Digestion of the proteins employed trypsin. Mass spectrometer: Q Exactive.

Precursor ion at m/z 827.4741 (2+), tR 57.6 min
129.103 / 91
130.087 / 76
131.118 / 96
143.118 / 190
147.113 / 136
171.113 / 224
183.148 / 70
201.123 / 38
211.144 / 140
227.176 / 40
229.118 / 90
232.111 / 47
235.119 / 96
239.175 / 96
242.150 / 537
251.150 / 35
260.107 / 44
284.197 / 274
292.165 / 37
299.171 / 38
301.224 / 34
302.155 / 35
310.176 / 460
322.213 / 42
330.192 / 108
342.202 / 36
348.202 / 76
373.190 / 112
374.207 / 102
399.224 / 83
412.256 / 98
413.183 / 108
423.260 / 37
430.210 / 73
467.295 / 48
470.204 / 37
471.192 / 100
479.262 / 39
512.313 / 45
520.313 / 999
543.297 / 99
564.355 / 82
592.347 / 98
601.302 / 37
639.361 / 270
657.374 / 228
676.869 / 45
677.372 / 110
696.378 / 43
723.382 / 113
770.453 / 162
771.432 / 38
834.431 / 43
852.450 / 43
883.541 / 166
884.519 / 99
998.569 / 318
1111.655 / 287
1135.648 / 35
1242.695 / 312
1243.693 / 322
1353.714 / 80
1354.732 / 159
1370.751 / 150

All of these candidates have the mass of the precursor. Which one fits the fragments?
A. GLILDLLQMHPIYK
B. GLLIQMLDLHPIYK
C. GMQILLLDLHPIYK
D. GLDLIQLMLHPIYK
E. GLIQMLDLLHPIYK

E, that is, GLIQMLDLLHPIYK.

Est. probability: 99%
Peaks accounted for: y4 = 520.313; internal IQ = 242.150; y2 = 310.176; y10 M+1 = 1243.693; y8 = 998.569; y10 = 1242.695; y9 = 1111.655; b3 = 284.197; y5 = 657.374; b2 = 171.113; a2 = 143.118; y7 = 883.541; y6 = 770.453; y11 = 1370.751; internal PI = 211.144; y1 = 147.113; internal IQM = 373.190; y11-NH3++ = 677.372; internal PIY = 374.207; b5 = 543.297; b4 = 412.256; internal HP = 235.119; y1-H2O = 129.103; internal LD = 229.118; y11-NH3 = 1353.714; internal LHP = 348.202; y1-NH3 = 130.087; internal PI-CO = 183.148; internal QM-CO = 232.111; y11-H2O++ = 676.869; internal QM = 260.107; internal LI = 227.176; internal DLLH = 479.262; internal LD-CO = 201.123; y2-H2O = 292.165; y3 = 423.260; internal LDL = 342.202; internal LH = 251.150